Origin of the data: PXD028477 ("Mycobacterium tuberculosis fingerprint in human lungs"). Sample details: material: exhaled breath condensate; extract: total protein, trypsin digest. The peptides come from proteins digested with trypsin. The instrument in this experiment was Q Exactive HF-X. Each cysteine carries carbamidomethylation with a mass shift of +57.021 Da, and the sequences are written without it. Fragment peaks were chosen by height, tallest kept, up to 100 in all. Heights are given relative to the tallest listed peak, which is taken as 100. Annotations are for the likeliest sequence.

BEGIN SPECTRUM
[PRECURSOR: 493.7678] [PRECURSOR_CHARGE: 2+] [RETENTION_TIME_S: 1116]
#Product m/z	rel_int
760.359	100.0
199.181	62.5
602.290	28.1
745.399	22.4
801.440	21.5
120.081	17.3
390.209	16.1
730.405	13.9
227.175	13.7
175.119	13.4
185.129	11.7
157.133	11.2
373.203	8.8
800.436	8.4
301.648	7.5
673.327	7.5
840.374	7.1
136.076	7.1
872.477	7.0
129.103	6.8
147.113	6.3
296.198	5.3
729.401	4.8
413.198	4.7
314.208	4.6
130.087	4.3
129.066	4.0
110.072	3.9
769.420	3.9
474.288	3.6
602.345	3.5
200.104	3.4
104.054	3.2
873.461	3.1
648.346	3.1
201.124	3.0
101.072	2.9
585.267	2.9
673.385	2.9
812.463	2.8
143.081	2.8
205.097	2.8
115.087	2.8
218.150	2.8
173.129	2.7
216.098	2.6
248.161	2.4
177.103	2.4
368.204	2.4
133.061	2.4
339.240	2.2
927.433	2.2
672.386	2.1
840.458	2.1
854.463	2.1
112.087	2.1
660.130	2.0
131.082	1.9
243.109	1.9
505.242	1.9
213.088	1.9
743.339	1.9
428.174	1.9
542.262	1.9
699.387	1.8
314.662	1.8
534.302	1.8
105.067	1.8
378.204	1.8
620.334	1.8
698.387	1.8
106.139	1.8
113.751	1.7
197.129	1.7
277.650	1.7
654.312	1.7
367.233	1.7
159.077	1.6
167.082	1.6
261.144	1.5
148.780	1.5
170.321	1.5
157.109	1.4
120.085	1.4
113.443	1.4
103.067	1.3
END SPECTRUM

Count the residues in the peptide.
Number of residues: 9.

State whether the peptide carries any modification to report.
The answer is no.

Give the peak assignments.
175.119 = y1, 390.209 = y3, 505.242 = y4, 602.290 = y5, 301.648 = y5++, 673.327 = y6, 760.359 = y7, 227.175 = b2, 314.208 = b3, 157.109 = y1-H2O, 585.267 = y5-NH3, 743.339 = y7-NH3, 296.198 = b3-H2O, 367.233 = b4-H2O, 199.181 = a2, 131.082 = int(SA-CO), 159.077 = int(SA), 173.129 = int(IS-CO), 201.124 = int(IS), 213.088 = int(PD), 216.098 = int(SQ), 101.072 = imm. Q, 112.087 = imm. R-NH3

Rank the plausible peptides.
LISAPDSQR
Confidence: 0.99